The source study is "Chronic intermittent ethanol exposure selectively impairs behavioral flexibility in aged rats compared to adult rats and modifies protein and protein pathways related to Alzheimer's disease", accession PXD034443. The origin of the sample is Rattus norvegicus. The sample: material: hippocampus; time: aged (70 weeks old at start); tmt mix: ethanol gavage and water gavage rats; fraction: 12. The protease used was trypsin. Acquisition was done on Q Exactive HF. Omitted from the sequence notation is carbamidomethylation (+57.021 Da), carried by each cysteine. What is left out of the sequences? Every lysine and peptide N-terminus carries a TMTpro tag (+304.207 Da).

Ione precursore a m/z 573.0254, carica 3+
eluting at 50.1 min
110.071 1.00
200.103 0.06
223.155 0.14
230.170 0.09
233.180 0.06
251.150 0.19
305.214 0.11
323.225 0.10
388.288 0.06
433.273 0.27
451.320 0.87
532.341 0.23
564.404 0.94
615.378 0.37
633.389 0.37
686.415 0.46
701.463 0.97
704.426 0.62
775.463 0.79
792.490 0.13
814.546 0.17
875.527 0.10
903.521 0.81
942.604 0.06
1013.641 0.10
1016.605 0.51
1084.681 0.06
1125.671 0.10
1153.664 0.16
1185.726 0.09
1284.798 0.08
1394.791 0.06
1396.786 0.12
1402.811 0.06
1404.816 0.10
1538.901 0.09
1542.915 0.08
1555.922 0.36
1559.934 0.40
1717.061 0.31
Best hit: QVTAAQLHLK
Conf.: firm
Modified residues: only the fixed ones
Elemental formula: C65[13C]14H135N17[15N]4O20
Mass error: +0.0 ppm
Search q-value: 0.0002
Source protein: Large ribosomal subunit protein uL13m (Mrpl13, F7FDQ1)
Position in protein: 89-98
Precursor neutral mass: 1716.054 Da
Residues the ladder does not order: none
Marked peaks: 110.071 is imm. H | 701.463 is y3 | 564.404 is y2 | 451.320 is y1 | 903.521 is b6 | 775.463 is b5 | 704.426 is b4 | 1016.605 is b7 | 686.415 is b4-H2O | 615.378 is b3-H2O | 633.389 is b3 | 1717.061 is parent | 433.273 is b1 | 532.341 is b2 | 251.150 is LH internal | 814.546 is y4 | 1153.664 is b8 | 223.155 is LH-CO internal | 305.214 is whole tag | 1125.671 is a8 | 875.527 is a6 | 1013.641 is y6 | 1185.726 is y8 | 1284.798 is y9 | 200.103 is AQ internal | 942.604 is y5 | 1084.681 is y7